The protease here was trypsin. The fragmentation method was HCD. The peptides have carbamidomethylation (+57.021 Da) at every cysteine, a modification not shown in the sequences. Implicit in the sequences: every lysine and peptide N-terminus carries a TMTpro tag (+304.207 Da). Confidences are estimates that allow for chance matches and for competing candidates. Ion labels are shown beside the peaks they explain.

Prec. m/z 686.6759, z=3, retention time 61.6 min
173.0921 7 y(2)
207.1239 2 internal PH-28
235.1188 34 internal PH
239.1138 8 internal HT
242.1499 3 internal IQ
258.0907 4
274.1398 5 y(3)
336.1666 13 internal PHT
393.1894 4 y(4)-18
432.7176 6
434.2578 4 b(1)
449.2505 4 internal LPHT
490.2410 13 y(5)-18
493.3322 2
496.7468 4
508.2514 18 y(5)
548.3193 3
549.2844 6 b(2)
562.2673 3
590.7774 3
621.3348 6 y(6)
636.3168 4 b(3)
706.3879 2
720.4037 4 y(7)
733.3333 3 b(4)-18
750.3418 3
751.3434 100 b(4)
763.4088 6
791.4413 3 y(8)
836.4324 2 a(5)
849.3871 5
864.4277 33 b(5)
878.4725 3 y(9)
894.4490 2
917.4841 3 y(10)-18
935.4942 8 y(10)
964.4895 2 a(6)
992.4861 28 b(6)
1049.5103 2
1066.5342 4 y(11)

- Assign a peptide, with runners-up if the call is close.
  EDSDIQMGSAVLPHTPG (confidence 0.99)

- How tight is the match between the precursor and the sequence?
  Using the theoretical m/z of 686.6759, one obtains an error of -0.1 ppm.

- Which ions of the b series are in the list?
  b1, b2, b3, b4, b5 and b6.

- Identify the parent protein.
  Receptor-type tyrosine-protein phosphatase zeta (Ptprz1, B9EKR1), residues 1517 to 1533.